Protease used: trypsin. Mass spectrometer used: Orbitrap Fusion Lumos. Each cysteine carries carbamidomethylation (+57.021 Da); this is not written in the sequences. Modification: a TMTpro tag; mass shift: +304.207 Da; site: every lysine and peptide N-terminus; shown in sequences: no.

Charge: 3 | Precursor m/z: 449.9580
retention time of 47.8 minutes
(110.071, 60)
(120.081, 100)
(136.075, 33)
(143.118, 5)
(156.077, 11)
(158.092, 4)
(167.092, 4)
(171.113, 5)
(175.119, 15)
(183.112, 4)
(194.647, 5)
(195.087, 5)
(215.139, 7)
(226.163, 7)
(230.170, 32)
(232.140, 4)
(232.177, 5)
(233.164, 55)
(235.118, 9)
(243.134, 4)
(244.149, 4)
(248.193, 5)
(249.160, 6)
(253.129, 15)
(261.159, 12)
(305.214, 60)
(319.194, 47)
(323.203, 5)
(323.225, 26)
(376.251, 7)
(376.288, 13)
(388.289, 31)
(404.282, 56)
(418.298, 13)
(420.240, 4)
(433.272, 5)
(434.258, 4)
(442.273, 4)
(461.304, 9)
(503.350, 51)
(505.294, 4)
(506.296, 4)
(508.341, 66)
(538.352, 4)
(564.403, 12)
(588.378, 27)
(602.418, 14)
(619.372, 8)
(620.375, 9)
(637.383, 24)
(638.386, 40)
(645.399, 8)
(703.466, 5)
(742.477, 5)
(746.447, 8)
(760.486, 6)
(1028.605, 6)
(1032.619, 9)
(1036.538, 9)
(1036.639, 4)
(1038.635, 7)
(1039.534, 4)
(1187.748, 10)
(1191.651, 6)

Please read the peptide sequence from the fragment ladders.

Precursor: m/z 449.9580; charge: 3+; neutral mass: 1346.852 Da.

y series, C-terminal residue first, counted from water plus a proton (19.018):
y2 588.378: +569.360 = possibly H + K(+304.21) (order not shown)
y3 645.399: +57.021 = G
y4 746.447: +101.048 = T
From the end of the y ladder to the whole peptide (MH+): 601.41 = a gap (residues unknown)

Reading from the N-terminal end, the b series starts at a proton (1.007):
b1 404.282: +403.275 = V with the terminal +304.21
b2 503.350: +99.068 = V
b3 602.418: +99.068 = V
b4 703.466: +101.048 = T
b5 760.486: +57.020 = G
Step from the final b ion to the whole peptide (MH+ - H2O): 569.36 = possibly H + K(+304.21) (order not shown)

Together the steps give VVVTG<gap 569.360>, with each open stretch written as its mass.

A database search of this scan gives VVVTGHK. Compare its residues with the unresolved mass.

HK[+304.2071] weighs 569.361, for the gap of 569.360.
Its calculated mass is 1346.853 Da, and the precursor gives 1346.852.

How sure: 99%
Identified fragments:
imm H	110.071
y1^2	226.163
tag ion	305.214
y3^2	323.203
a1	376.288
b1	404.282
b2	503.350
y2	588.378
b3	602.418
y3	645.399
b4	703.466
b5-H2O	742.477
y4	746.447
b5	760.486